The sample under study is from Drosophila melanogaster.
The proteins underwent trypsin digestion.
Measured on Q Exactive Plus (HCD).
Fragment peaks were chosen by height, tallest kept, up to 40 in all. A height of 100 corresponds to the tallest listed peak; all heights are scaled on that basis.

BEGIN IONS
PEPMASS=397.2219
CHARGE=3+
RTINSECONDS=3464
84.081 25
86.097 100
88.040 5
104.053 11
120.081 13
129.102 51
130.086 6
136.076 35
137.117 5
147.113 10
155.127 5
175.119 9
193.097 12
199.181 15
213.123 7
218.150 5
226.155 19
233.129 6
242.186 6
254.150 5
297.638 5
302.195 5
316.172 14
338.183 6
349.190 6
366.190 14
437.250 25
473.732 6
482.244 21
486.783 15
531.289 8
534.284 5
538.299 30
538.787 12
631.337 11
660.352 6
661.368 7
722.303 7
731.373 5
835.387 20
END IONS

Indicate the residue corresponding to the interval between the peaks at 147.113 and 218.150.
That is a gap of 71.037, so it matches alanine (A) (residue mass 71.037).

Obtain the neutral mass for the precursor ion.
1188.644 Da, obtained as 3 × (m/z − 1.00728).

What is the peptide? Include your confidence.
LIKLEEDMAK
Assignment confidence: secure, 99%

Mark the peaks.
L/I immonium 86.097, y1-H2O 129.102, K-NH3 immonium 84.081, y8++ 482.244, y7 835.387, a2 199.181, y9++ 538.787, M immonium 104.053, y1 147.113, y6 722.303, y3 349.190, y1-NH3 130.086, y8-NH3++ 473.732, y2 218.150, D immonium 88.040

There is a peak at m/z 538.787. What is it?
The ion y9++ accounts for m/z 538.787: the last 9 residues (IKLEEDMAK), charge 2+.

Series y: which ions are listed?
y1, y2, y3, y6, y7, y8 and y9.